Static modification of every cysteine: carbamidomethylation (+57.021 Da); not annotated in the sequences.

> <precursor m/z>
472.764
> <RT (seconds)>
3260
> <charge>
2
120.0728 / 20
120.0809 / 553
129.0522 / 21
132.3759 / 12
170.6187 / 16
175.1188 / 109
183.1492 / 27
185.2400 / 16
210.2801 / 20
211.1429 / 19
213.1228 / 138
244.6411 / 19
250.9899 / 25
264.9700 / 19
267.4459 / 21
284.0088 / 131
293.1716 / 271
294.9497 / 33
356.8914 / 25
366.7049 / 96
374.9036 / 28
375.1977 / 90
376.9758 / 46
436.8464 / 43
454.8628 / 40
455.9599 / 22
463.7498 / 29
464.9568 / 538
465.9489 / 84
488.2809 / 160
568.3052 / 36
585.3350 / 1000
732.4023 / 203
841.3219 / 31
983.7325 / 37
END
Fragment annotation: y1 +R 175.1188 | y3 +AE 375.1977 | y4 +L 488.2809 | y4++ 244.6411 | y5 +P 585.3350 | y5++ 293.1716 | y6 +F 732.4023 | y6++ 366.7049 | b2 +[+42.0106]-GI 213.1228 | y5-NH3 568.3052 | int PL-CO 183.1492 | int PL 211.1429 | imm(F) 120.0809
Proposed sequence: [+42.0106]-GIFPLAER
Assignment confidence: confident
Formula: C44H69N11O12
Explained intensity: 68%
Organism: Homo sapiens
Measured neutral mass: 943.513 Da
Order not shown by the fragments: G1-I2, A6-E7

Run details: Sample: Homo sapiens. enzyme=trypsin. Fragmentation method: HCD.